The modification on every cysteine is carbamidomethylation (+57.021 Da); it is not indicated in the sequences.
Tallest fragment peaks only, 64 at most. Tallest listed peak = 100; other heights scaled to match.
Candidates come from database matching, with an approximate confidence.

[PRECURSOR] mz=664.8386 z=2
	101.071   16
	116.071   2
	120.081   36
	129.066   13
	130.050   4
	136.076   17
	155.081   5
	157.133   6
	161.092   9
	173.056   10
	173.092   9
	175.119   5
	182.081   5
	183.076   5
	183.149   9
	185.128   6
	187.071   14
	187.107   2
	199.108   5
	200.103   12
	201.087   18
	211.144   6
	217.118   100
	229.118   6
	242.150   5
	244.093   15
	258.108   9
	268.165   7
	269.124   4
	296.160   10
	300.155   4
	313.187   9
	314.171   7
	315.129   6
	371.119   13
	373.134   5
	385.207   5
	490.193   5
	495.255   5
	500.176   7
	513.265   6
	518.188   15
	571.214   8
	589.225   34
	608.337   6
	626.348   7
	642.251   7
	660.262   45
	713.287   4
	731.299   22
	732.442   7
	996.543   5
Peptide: EAIAQLLDAADGAA
Estimated confidence: confident, 99%
Runners-up: none found
Modified residues: none | Precursor mass error: +0.5 ppm | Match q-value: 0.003 | Protein's organism: Synechococcus elongatus | Neutral mass: 1327.663 Da | Peptide ends: one end was not made by the enzyme | Residues the ladder does not order: E1-A2, L7-A10, D11-G12
Assigned peaks: 161.092: y2 +AA, 201.087: b2 +EA, 314.171: b3 +I, 385.207: b4 +A, 513.265: b5 +Q, 626.348: b6 +L, 996.543: b10, 200.103: y3-H2O, 315.129: y4-H2O, 183.076: b2-H2O, 296.160: b3-H2O, 495.255: b5-H2O, 608.337: b6-H2O, 173.092: a2, 101.071: imm(Q)

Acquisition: Species of origin: Synechococcus elongatus PCC 7942 = FACHB-805. Sample conditions: strain: PCC 7942; material: isolated thylakoid membranes; genotype: wild type; medium: BG11; treatment: growth light (40 µmol photons m-2 s-1); time: 14 days. The protease used was trypsin. The instrument was Q Exactive.